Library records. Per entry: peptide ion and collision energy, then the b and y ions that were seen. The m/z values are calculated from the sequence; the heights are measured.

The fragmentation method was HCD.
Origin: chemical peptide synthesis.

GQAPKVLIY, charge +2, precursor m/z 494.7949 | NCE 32
```text
#1 182.081 [100] "y1"
#2 186.087 [94] "b2"
#3 257.124 [25] "b3"
#4 295.165 [24] "y2"
#5 366.736 [5] "y6++"
#6 581.341 [23] "b6"
#7 635.413 [3] "y5"
#8 694.425 [86] "b7"
#9 732.465 [37] "y6"
#10 803.503 [23] "y7"
#11 807.509 [28] "b8"
```

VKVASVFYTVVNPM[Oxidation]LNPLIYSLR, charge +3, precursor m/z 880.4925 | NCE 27
```text
#1 175.119 [3] "y1"
#2 228.171 [5] "b2"
#3 288.203 [1] "y2"
#4 327.239 [2] "b3"
#5 375.235 [7] "y3"
#6 398.276 [2] "b4"
#7 431.263 [11] "y7++"
#8 485.308 [4] "b5"
#9 488.285 [4] "y8++"
#10 498.282 [3] "b9++"
#11 538.298 [21] "y4"
#12 547.816 [3] "b10++"
#13 584.377 [8] "b6"
#14 597.350 [1] "b11++"
#15 618.344 [2] "y10++"
#16 651.382 [8] "y5"
#17 654.372 [3] "b12++"
#18 666.871 [100] "y11++"
#19 702.898 [3] "b13++"
#20 723.892 [11] "y12++"
#21 731.445 [6] "b7"
#22 764.466 [3] "y6"
#23 776.416 [3] "b14++"
#24 861.519 [62] "y7"
#25 889.979 [2] "b16++"
#26 894.508 [8] "b8"
#27 975.562 [32] "y8"
#28 995.556 [14] "b9"
#29 1088.646 [17] "y9"
#30 1094.625 [14] "b10"
#31 1193.693 [13] "b11"
#32 1235.682 [3] "y10"
#33 1307.736 [22] "b12"
#34 1332.734 [28] "y11"
#35 1446.777 [8] "y12"
#36 1545.846 [2] "y13"
```

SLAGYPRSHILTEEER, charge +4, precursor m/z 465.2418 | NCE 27
```text
#1 175.119 [4] "y1"
#2 201.123 [19] "b2"
#3 304.162 [5] "y2"
#4 329.182 [1] "b4"
#5 433.204 [3] "y3"
#6 445.235 [2] "y7++"
#7 456.241 [9] "y11+++"
#8 485.249 [5] "b9++"
#9 492.245 [1] "b5"
#10 510.595 [3] "y12+++"
#11 529.602 [12] "y13+++"
#12 541.791 [1] "b10++"
#13 553.281 [100] "y14+++"
#14 557.280 [2] "y9++"
#15 562.247 [5] "y4"
#16 590.976 [5] "y15+++"
#17 598.333 [4] "b11++"
#18 663.294 [22] "y5"
#19 683.857 [15] "y11++"
#20 776.378 [17] "y6"
#21 793.900 [5] "y13++"
```

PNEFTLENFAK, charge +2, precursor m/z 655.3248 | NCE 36
```text
#1 147.113 [21] "y1"
#2 212.103 [100] "b2"
#3 218.150 [28] "y2"
#4 341.146 [58] "b3"
#5 365.218 [25] "y3"
#6 479.261 [42] "y4"
#7 488.214 [10] "b4"
#8 589.262 [8] "b5"
#9 608.304 [33] "y5"
#10 702.346 [3] "b6"
#11 721.388 [32] "y6"
#12 822.436 [51] "y7"
#13 831.388 [5] "b7"
#14 945.431 [6] "b8"
#15 969.504 [28] "y8"
#16 1098.547 [17] "y9"
#17 1212.589 [19] "y10"
```

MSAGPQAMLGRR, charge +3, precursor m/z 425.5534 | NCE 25
```text
#1 175.119 [2] "y1"
#2 219.080 [6] "b2"
#3 290.117 [1] "b3"
#4 347.138 [1] "b4"
#5 352.205 [1] "y6++"
#6 416.235 [1] "y7++"
#7 464.761 [8] "y8++"
#8 493.272 [19] "y9++"
#9 501.326 [1] "y4"
#10 528.790 [56] "y10++"
#11 572.306 [100] "y11++"
#12 632.366 [1] "y5"
#13 703.403 [1] "y6"
```

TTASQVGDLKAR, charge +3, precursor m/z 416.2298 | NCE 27
```text
#1 187.629 [1] "y3++"
#2 203.103 [37] "b2"
#3 244.171 [25] "y4++"
#4 246.156 [12] "y2"
#5 274.140 [1] "b3"
#6 301.685 [2] "y5++"
#7 330.195 [9] "y6++"
#8 361.172 [1] "b4"
#9 374.251 [13] "y3"
#10 379.730 [17] "y7++"
#11 443.759 [15] "y8++"
#12 487.275 [67] "y9++"
#13 487.335 [14] "y4"
#14 489.230 [1] "b5"
#15 522.793 [100] "y10++"
#16 573.317 [22] "y11++"
#17 588.299 [1] "b6"
#18 602.362 [11] "y5"
#19 659.383 [90] "y6"
#20 758.452 [47] "y7"
#21 886.510 [6] "y8"
#22 973.543 [4] "y9"
#23 1044.580 [1] "y10"
```

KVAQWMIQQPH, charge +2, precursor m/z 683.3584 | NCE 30
```text
#1 156.077 [55] "y1"
#2 228.171 [8] "b2"
#3 253.130 [100] "y2"
#4 299.208 [7] "b3"
#5 381.188 [9] "y3"
#6 427.266 [4] "b4"
#7 470.229 [2] "y7++"
#8 509.247 [10] "y4"
#9 557.297 [4] "b9++"
#10 613.346 [6] "b5"
#11 622.331 [14] "y5"
#12 744.386 [10] "b6"
#13 753.371 [18] "y6"
#14 857.470 [13] "b7"
#15 939.451 [18] "y7"
#16 985.529 [12] "b8"
#17 1067.509 [5] "y8"
#18 1113.587 [24] "b9"
#19 1138.546 [17] "y9"
#20 1237.615 [7] "y10"
```

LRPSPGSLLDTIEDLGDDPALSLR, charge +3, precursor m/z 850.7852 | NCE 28
```text
#1 175.119 [8] "y1"
#2 270.192 [24] "b2"
#3 288.203 [10] "y2"
#4 328.708 [10] "y6++"
#5 348.195 [1] "b7++"
#6 367.245 [1] "b3"
#7 375.235 [36] "y3"
#8 386.222 [1] "y7++"
#9 404.737 [6] "b8++"
#10 454.277 [11] "b4"
#11 461.279 [10] "b9++"
#12 472.246 [1] "y9++"
#13 488.319 [8] "y4"
#14 518.793 [15] "b10++"
#15 528.788 [8] "y10++"
#16 559.356 [4] "y5"
#17 569.317 [57] "b11++"
#18 586.301 [1] "y11++"
#19 608.352 [3] "b6"
#20 625.859 [16] "b12++"
#21 650.823 [4] "y12++"
#22 656.409 [68] "y6"
#23 690.380 [17] "b13++"
#24 695.383 [8] "b7"
#25 707.365 [2] "y13++"
#26 747.894 [56] "b14++"
#27 757.888 [1] "y14++"
#28 771.436 [21] "y7"
#29 804.436 [19] "b15++"
#30 808.468 [17] "b8"
#31 832.946 [6] "b16++"
#32 886.463 [25] "y8"
#33 890.460 [4] "b17++"
#34 921.552 [14] "b9"
#35 943.484 [100] "y9"
#36 947.973 [5] "b18++"
#37 996.500 [1] "b19++"
#38 1032.018 [2] "b20++"
#39 1036.579 [12] "b10"
#40 1049.039 [1] "y20++"
#41 1056.568 [15] "y10"
#42 1088.560 [1] "b21++"
#43 1132.076 [1] "b22++"
#44 1137.626 [15] "b11"
#45 1141.082 [1] "y22++"
#46 1171.595 [25] "y11"
#47 1250.710 [9] "b12"
#48 1300.638 [27] "y12"
#49 1379.753 [4] "b13"
#50 1413.722 [3] "y13"
#51 1494.780 [7] "b14"
#52 1514.770 [1] "y14"
#53 1607.864 [1] "b15"
#54 1629.797 [1] "y15"
#55 1894.939 [1] "b18"
```